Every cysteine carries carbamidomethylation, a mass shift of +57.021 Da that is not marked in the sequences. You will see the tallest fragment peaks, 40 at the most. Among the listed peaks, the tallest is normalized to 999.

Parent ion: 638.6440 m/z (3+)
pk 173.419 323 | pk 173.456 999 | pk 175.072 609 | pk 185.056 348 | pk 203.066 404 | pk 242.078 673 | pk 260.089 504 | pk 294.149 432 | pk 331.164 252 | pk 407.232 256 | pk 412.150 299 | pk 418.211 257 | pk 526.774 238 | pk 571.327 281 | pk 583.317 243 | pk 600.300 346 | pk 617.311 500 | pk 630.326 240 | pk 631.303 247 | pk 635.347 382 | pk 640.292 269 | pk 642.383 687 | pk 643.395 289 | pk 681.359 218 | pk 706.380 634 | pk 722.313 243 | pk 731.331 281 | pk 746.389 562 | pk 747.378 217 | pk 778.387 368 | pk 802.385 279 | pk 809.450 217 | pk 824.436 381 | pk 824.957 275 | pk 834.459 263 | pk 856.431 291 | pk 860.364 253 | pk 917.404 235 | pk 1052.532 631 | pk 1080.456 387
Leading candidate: DSGVDKEEGYKAVELM(+15.99)K
Chance of being right: 99%
Chemical formula: C81H132N20O31S; Monoisotopic mass: 1912.9088 Da; Matched intensity: 58%; Backbone bonds with an ion: 10 of 16; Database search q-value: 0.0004; Protein: Phosphoribosylformylglycinamidine cyclo-ligase (purM, Q8REV3); Protein's organism: Fusobacterium nucleatum; Observed mass: 1912.910 Da; Stretches of unproven order: D5-E8, G9-Y10, V13-E14, M16-K17
Assigned peaks:
pk 173.419 323 [unassigned] | pk 173.456 999 [unassigned] | pk 175.072 609 [a2] | pk 185.056 348 [b2-H2O] | pk 203.066 404 [b2] | pk 242.078 673 [b3-H2O] | pk 260.089 504 [b3] | pk 294.149 432 [y2] | pk 331.164 252 [unassigned] | pk 407.232 256 [y3] | pk 412.150 299 [unassigned] | pk 418.211 257 [unassigned] | pk 526.774 238 [unassigned] | pk 571.327 281 [unassigned] | pk 583.317 243 [unassigned] | pk 600.300 346 [y16+++] | pk 617.311 500 [precursor-CH4SO+++] | pk 630.326 240 [unassigned] | pk 631.303 247 [unassigned] | pk 635.347 382 [y5] | pk 640.292 269 [b12++] | pk 642.383 687 [y6-CH4SO] | pk 643.395 289 [unassigned] | pk 681.359 218 [unassigned] | pk 706.380 634 [y6] | pk 722.313 243 [unassigned] | pk 731.331 281 [unassigned] | pk 746.389 562 [y13-CH4SO++] | pk 747.378 217 [unassigned] | pk 778.387 368 [y13++] | pk 802.385 279 [b15-NH3++] | pk 809.450 217 [unassigned] | pk 824.436 381 [y15-CH4SO++] | pk 824.957 275 [unassigned] | pk 834.459 263 [unassigned] | pk 856.431 291 [y15++] | pk 860.364 253 [b8] | pk 917.404 235 [unassigned] | pk 1052.532 631 [unassigned] | pk 1080.456 387 [b10]

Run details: The specimen is from Fusobacterium nucleatum subsp. nucleatum ATCC 23726. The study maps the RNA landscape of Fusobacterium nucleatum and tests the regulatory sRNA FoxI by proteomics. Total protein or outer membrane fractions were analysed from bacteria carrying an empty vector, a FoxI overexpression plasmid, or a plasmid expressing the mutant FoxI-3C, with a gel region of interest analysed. Conditions of this sample: strain: ATCC 23726. Proteins were subjected to digestion with trypsin. Peptides were fragmented with HCD and the spectra were recorded on Orbitrap Fusion.